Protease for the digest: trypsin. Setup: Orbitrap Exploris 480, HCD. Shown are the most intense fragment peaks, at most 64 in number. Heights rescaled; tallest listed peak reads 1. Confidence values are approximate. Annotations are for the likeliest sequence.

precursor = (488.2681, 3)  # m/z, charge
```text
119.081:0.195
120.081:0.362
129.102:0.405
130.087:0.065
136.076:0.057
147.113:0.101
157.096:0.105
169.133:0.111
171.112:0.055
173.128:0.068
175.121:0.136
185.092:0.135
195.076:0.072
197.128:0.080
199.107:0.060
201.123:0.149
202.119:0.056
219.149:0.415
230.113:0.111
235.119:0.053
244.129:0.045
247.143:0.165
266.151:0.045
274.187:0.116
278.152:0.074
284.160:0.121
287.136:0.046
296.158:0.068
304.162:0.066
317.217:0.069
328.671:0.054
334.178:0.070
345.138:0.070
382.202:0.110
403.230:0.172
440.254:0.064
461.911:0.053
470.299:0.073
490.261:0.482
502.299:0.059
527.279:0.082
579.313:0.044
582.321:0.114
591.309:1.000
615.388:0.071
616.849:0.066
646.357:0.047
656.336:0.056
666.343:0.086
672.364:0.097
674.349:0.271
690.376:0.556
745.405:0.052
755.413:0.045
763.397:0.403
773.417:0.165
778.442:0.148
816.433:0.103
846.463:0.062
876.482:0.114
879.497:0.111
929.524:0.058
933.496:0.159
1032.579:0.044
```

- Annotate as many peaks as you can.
  y(1) = 175.12 | y(2) = 304.16 | y(3) = 403.23 | y(3)++ = 202.12 | y(4) = 490.26 | y(5) = 591.31 | y(5)++ = 296.16 | y(6) = 690.38 | y(8) = 846.46 | y(9) = 933.50 | y(10) = 1032.58 | b(2) = 247.14 | b(3) = 334.18 | b(7) = 674.35 | b(8) = 773.42 | y(2)-NH3 = 287.14 | y(6)-H2O = 672.36 | b(7)-H2O = 656.34 | b(8)-H2O = 755.41 | a(2) = 219.15 | a(7) = 646.36 | int(GV-CO) = 129.10 | int(GV) = 157.10 | int(PV-CO) = 169.13 | int(VT-CO) = 173.13 | int(SP) = 185.09 | int(PV) = 197.13 | int(VT) = 201.12 | int(VSG) = 244.13 | int(VSP-H2O) = 266.15 | int(VSP) = 284.16 | imm(F) = 120.08

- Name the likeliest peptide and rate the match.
  * FVSPVSGVVTSVER - secure
Likely interfering peptide: TQDIKLPSFDGLK (3+, m/z 487.94): y(1) = 147.11 | b(2) = 230.11 | y(3) = 317.22 | b(3) = 345.14 | y(5) = 579.31 | y(6) = 666.34 | y(7) = 763.40 | y(8) = 876.48